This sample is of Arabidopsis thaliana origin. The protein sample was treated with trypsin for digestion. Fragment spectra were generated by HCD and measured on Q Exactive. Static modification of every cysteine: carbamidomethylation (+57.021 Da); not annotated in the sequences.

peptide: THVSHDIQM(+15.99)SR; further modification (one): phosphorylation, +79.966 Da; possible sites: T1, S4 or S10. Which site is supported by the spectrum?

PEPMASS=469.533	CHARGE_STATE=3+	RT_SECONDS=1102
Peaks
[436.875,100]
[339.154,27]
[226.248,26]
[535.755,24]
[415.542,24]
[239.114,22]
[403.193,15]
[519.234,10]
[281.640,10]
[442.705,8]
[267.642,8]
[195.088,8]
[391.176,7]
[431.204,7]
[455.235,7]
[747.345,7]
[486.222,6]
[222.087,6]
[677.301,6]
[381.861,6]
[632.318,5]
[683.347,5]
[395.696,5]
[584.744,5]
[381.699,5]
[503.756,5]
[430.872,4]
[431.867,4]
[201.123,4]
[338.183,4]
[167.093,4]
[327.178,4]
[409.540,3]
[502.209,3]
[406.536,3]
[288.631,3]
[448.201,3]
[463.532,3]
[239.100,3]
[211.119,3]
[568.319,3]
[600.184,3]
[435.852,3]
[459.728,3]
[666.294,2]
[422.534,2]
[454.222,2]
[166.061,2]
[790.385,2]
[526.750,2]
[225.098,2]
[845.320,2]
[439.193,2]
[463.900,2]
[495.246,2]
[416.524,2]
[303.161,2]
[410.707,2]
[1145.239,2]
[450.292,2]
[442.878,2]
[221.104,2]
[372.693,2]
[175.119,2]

b5(2+) at 281.640, b6(2+) at 339.154 and b6 at 677.301 will fit S10 but will not fit S4. For b2 at 239.114, b5(2+) at 281.640 and b6(2+) at 339.154, S10 gives a match and placement on T1 gives none. Answer: S10 (THVSHDIQM(+15.99)S(+79.97)R).

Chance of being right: 99%
Fragment matches: {"precursor-H3PO4(3+)": 436.875, "b6(2+)": 339.154, "y9-H3PO4(2+)": 535.755, "b2": 239.114, "y4-H3PO4": 519.234, "b5(2+)": 281.640, "y7-H3PO4(2+)": 442.705, "y3-H3PO4": 391.176, "y6-H3PO4": 747.345, "y8-H3PO4(2+)": 486.222, "b6": 677.301, "y5-H3PO4": 632.318, "b7(2+)": 395.696, "y9(2+)": 584.744, "b3": 338.183, "precursor-CH4SO(3+)": 448.201, "precursor-H2O(3+)": 463.532, "a2": 211.119, "y4-NH3": 600.184, "y10(3+)": 435.852, "b8(2+)": 459.728, "y5-CH4SO": 666.294, "b7": 790.385, "internal SH": 225.098, "y6": 845.320, "internal VSHD": 439.193, "b2-H2O": 221.104, "y1": 175.119}